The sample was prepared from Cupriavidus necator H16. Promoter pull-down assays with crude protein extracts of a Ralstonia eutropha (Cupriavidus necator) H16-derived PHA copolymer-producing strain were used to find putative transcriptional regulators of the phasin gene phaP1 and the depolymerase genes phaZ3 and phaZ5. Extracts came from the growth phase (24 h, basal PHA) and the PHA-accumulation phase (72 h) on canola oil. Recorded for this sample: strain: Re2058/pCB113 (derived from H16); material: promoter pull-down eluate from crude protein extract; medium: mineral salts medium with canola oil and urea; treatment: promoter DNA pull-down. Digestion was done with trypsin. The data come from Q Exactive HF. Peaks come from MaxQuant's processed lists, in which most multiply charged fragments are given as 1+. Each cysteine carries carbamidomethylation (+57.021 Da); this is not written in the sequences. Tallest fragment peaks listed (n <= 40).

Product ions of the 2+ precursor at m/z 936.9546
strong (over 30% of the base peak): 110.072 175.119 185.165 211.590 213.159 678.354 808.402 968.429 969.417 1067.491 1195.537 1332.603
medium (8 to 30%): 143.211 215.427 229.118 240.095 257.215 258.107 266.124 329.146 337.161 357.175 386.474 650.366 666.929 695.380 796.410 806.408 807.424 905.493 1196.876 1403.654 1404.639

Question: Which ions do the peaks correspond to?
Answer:
imm(H) 110.072
y1 175.119
a2 185.165
b2 213.159
int. VE 229.118
int. EQ-H2O 240.095
int. EQ 258.107
int. HQ 266.124
int. EQA 329.146
int. QAH 337.161
int. VEQ 357.175
b6 678.354
b7 806.408
y7 808.402
b8 905.493
y8 968.429
y9 1067.491
y10 1195.537
y11 1332.603
y12 1403.654

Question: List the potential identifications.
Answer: LVEQAHQVCPYSNATR (0.99)

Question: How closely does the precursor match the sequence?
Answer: The computed m/z is 936.9547; the error is therefore -0.1 ppm.

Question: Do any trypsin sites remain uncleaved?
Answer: Count: 0.

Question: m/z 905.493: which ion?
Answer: The peak at m/z 905.493 comes from b8, that is, the first 8 residues (LVEQAHQV), charge 1+.

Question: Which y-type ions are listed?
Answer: y1, y7, y8, y9, y10, y11 and y12.